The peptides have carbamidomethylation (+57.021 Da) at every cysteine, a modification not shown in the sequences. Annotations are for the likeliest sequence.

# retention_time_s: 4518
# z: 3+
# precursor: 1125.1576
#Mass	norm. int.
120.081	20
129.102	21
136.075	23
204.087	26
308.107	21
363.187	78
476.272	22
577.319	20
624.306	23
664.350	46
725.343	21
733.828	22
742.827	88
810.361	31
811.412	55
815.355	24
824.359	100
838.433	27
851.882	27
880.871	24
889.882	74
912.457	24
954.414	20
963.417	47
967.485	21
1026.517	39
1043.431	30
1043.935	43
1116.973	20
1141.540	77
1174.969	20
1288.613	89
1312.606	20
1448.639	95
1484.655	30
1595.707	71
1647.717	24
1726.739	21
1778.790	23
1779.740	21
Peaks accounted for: 363.187 y3 | 476.272 y4 | 577.319 y5 | 664.350 y6 | 811.412 y7 | 912.457 y8 | 1026.517 y9 | 1141.540 y10 | 1288.613 y11 | 1448.639 y12 | 1595.707 y13 | 1726.739 y14 | 624.306 b6 | 838.433 b8 | 967.485 b9 | 1312.606 b12 | 1484.655 b14 | 742.827 b14 2+ | 1647.717 b15 | 824.359 b15 2+ | 889.882 b16 2+ | 963.417 b17 2+ | 1043.431 b18 2+ | 1116.973 b19 2+ | 129.102 y1-H2O | 733.828 b14-H2O 2+ | 815.355 b15-H2O 2+ | 880.871 b16-H2O 2+ | 954.414 b17-H2O 2+ | 308.107 int(FC) | 120.081 imm F | 136.075 imm Y | 1043.935 b18 2+ M+1
Proposed peptides:
1) KSDGVHTIETEDGDYMFCFDNTFSTISEK (0.99)
Modifications: only the fixed ones; Formula: C145H213N35O54S2; Mass error: +2.1 ppm; Share of listed intensity explained: 89%; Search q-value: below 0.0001; Organism: Mus musculus; Order not shown by the fragments: K1-H6, T7-I8, T10-D12, G13-D14, S27-K29

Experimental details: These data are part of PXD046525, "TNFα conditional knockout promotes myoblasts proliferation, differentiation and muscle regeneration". The sample was sourced from Mus musculus. Experimental condition: material: primary myoblasts; genotype: floxed control (Tnf flox); time: 2 days differentiation; extract: cytoplasmic protein fraction. The peptides result from digestion with trypsin. The instrument in this experiment was Orbitrap Exploris 480; ions were fragmented by HCD.